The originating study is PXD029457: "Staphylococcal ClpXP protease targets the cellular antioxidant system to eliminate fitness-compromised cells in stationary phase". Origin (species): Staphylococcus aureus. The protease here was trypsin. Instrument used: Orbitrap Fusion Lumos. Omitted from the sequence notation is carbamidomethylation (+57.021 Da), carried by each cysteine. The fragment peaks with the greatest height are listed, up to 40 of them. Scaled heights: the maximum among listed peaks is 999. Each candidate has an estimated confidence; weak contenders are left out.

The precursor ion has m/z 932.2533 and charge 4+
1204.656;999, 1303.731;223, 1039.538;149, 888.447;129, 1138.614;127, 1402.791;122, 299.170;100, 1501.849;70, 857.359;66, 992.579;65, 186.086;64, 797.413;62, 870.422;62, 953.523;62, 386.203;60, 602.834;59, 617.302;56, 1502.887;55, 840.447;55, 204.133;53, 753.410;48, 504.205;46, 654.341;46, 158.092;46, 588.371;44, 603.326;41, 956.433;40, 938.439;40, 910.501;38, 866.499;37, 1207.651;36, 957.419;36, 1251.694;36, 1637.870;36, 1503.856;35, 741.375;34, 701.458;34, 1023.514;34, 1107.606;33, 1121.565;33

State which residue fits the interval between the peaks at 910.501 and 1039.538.
Observed difference: 129.037. Matching residue: glutamate (E). Residue mass: 129.043.

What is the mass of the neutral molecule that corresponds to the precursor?
Multiplying (m/z − 1.00728) by 4 gives a neutral mass of 3724.984 Da.

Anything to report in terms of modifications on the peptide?
No.

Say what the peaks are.
ion	m/z
y2 +GK	204.133
y6	588.371
y7 +L	701.458
y9 +YQ	992.579
y10 +D	1107.606
y11 +P	1204.656
y11++	602.834
y12 +V	1303.731
y13 +V	1402.791
y14 +V	1501.849
b2 +NA	186.086
b3 +L	299.170
b4 +S	386.203
b8	797.413
b9 +L	910.501
b10 +E	1039.538
b11 +V	1138.614
b12 +I	1251.694
b11-NH3	1121.565
a2	158.092
internal PDYQ	504.205
internal PSQVLE	654.341

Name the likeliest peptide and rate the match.
  NALSPSQVLEVIVDETNQSTVVVVPDYQLSLAIGK | 99%

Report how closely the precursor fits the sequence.
Error in ppm: +1.8 (calculated m/z 932.2516).

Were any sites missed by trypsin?
The peptide contains none.

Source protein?
Transcription termination/antitermination protein NusA (nusA, A0A6G4QKM0), residues 286 to 320.

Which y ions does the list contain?
y2, y6, y7, y9, y10, y11, y12, y13 and y14.